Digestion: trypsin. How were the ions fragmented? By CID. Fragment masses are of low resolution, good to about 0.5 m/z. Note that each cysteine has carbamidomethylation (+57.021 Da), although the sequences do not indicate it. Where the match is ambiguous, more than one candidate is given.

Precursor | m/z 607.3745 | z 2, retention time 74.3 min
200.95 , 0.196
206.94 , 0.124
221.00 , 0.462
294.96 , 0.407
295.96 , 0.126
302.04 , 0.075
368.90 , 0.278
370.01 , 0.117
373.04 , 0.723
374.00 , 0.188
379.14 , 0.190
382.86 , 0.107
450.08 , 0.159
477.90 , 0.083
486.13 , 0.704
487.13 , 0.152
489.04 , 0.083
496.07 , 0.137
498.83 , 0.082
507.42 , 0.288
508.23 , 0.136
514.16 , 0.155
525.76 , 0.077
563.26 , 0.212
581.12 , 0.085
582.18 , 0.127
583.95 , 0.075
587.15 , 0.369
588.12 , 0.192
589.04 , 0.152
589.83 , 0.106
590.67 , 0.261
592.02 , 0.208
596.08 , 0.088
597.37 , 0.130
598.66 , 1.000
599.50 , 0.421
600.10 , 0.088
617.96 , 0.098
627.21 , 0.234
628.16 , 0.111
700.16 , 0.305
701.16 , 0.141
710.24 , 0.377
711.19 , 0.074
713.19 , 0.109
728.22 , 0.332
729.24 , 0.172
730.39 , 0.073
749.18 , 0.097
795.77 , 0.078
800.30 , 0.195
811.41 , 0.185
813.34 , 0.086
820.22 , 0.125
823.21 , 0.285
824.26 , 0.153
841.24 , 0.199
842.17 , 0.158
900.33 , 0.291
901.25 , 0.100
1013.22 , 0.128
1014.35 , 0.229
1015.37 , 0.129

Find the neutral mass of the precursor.
The value is 1212.734 Da, the product of (m/z − 1.00728) and 2.

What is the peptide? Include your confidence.
SLISLLTLPEK
Certainty: secure

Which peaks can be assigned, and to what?
m/z 200.95: b(2)
m/z 373.04: y(3)
m/z 374.00: y(3) iso1
m/z 486.13: y(4)
m/z 487.13: y(4) iso1
m/z 496.07: b(5)-H2O
m/z 514.16: b(5)
m/z 587.15: y(5)
m/z 598.66: parent-H2O++
m/z 627.21: b(6)
m/z 628.16: b(6) iso1
m/z 700.16: y(6)
m/z 701.16: y(6) iso1
m/z 710.24: b(7)-H2O
m/z 711.19: b(7)-H2O iso1
m/z 728.22: b(7)
m/z 729.24: b(7) iso1
m/z 813.34: y(7)
m/z 900.33: y(8)
m/z 901.25: y(8) iso1

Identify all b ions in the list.
b2, b5, b6 and b7.

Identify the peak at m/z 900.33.
That peak, m/z 900.33, is y(8): the last 8 residues (SLLTLPEK), charge 1+.

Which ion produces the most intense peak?
Peak at m/z 598.66, assigned parent-H2O++: the whole peptide after loss of water.

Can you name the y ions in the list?
y3, y4, y5, y6, y7 and y8.